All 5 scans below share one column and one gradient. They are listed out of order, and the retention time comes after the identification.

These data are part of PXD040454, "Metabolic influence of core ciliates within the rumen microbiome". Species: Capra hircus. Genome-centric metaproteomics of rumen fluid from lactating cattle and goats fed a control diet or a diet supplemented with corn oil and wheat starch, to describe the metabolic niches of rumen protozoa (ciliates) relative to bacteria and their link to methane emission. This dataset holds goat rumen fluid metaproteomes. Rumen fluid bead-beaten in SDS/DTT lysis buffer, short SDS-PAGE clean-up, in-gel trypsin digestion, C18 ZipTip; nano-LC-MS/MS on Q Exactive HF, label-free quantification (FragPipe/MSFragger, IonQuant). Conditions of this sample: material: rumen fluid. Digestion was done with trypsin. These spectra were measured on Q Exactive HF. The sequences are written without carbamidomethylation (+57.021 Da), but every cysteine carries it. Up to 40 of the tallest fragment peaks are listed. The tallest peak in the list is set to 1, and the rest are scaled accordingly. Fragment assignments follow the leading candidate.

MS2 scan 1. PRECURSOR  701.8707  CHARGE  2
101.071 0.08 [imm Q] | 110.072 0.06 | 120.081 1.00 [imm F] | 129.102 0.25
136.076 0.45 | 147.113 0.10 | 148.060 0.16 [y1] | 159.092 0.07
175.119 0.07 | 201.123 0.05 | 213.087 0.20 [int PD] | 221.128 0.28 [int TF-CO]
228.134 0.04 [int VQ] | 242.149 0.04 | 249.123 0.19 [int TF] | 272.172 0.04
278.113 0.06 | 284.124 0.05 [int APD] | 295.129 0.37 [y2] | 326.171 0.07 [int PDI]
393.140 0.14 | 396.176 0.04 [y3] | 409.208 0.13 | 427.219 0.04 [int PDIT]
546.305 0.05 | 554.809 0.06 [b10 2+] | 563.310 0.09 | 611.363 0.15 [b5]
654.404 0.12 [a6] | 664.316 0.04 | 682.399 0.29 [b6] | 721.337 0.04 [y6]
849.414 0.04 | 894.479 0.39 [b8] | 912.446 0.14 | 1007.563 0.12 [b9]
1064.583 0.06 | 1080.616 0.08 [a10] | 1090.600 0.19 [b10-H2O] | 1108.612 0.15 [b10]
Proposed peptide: IRNVQAPDITFE (confident)
RT: 42.4 min

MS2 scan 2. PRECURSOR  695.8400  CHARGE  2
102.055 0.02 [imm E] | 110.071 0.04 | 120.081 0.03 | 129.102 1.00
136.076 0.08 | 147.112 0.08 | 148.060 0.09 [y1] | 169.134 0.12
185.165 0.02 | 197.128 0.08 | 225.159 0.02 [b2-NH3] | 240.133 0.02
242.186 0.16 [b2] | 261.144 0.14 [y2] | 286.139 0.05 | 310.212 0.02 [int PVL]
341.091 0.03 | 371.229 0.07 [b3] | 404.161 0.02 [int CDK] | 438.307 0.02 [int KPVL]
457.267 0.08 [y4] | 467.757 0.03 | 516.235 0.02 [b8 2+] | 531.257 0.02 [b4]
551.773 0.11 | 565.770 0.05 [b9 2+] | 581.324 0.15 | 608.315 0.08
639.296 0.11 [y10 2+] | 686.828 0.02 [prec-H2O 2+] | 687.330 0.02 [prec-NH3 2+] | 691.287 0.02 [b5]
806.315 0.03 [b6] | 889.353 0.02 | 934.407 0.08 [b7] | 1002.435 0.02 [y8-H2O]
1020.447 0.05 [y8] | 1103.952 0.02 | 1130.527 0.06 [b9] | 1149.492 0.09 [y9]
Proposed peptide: LKECCDKPVLE (confident)
RT: 17.7 min

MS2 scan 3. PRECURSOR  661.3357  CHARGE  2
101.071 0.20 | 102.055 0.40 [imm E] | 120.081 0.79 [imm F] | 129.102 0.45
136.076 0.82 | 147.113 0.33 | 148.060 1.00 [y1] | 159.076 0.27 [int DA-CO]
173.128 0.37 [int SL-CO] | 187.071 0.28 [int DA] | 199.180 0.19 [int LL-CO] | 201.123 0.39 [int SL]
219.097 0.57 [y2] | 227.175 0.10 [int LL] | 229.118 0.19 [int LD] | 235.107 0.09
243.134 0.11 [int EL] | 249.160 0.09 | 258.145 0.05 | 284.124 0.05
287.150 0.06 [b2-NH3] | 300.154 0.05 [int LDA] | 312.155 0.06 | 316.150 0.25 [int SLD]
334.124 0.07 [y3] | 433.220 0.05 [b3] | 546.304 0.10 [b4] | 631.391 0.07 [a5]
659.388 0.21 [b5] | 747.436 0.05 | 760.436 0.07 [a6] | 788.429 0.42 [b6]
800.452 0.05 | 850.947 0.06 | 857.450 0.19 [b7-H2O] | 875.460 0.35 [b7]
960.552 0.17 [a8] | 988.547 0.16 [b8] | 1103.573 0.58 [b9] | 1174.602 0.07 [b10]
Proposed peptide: FRELLESLDAE (confident)
RT: 54.7 min

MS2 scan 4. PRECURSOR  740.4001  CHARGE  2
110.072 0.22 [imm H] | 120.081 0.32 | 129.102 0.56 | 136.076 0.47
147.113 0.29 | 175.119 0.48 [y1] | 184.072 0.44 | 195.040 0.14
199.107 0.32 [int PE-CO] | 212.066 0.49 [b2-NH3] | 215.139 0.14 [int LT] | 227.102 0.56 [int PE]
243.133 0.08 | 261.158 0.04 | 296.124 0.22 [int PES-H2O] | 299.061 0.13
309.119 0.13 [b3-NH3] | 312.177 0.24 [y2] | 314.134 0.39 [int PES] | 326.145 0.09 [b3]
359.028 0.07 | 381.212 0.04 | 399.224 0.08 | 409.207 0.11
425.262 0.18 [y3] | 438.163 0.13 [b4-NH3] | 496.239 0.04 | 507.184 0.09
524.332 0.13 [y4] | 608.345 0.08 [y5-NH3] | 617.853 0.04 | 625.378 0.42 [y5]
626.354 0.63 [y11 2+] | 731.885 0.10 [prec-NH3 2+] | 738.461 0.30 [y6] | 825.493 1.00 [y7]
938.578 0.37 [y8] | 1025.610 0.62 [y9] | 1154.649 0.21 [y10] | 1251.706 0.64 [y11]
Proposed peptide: NNPESISLTVLHR (confident)
RT: 35.0 min

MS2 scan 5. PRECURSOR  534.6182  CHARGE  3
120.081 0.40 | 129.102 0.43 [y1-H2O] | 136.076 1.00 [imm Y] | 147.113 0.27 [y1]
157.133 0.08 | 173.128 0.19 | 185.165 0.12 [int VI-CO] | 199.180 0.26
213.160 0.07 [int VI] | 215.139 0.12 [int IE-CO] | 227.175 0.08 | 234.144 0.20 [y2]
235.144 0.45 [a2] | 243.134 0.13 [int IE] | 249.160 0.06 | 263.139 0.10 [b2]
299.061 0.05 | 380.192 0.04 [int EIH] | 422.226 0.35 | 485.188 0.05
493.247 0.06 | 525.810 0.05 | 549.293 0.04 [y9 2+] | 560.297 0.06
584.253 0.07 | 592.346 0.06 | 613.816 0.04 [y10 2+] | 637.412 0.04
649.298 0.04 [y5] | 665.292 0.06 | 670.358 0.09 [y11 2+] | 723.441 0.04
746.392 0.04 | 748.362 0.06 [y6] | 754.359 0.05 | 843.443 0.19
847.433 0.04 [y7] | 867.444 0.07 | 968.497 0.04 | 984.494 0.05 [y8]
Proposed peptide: YVIEIHVVHYN[Deamidated]SK (fairly confident)
RT: 32.9 min